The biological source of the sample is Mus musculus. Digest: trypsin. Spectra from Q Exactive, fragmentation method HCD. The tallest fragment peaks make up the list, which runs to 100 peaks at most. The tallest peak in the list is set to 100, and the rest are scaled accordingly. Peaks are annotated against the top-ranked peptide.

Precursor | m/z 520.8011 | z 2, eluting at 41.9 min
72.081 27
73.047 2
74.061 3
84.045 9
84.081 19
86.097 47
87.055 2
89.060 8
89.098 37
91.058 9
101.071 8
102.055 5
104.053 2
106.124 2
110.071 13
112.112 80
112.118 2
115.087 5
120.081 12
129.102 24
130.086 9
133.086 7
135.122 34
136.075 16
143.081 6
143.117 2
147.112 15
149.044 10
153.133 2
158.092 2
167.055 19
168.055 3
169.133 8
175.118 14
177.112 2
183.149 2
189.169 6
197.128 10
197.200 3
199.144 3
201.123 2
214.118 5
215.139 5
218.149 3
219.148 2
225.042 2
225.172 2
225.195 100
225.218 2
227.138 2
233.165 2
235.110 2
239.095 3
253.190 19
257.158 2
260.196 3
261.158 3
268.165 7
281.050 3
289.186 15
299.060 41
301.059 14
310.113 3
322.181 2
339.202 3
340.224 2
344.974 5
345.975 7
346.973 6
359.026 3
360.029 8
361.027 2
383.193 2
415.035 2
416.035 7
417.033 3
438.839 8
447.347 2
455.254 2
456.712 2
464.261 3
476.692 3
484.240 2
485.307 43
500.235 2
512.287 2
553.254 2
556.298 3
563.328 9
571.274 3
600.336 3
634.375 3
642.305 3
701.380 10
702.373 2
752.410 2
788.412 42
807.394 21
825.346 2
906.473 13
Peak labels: 72.081 -> imm. V; 74.061 -> imm. T; 84.081 -> imm. K-NH3; 86.097 -> imm. L/I; 112.112 -> a1; 115.087 -> int(AA-CO); 129.102 -> y1-H2O; 130.086 -> y1-NH3; 143.081 -> int(AA); 147.112 -> y1; 169.133 -> int(PV-CO); 197.128 -> int(PV); 201.123 -> y2-NH3; 218.149 -> y2; 225.195 -> a2; 253.190 -> b2; 268.165 -> int(PVA); 289.186 -> y3; 339.202 -> int(PVAA); 340.224 -> b3; 383.193 -> int(DPVA); 485.307 -> y5; 512.287 -> parent-NH3++; 556.298 -> b5; 600.336 -> y6; 701.380 -> y7; 752.410 -> b7; 788.412 -> y8
Peptide: (+26)-LLSTDPVAAK
ID confidence: 85%
Error: -3.6 ppm
Share of listed intensity explained: 52%
Source protein: AP-1 complex subunit beta-1 (Ap1b1, O35643)
Protein positions: 529-538
Precursor neutral mass: 1039.588 Da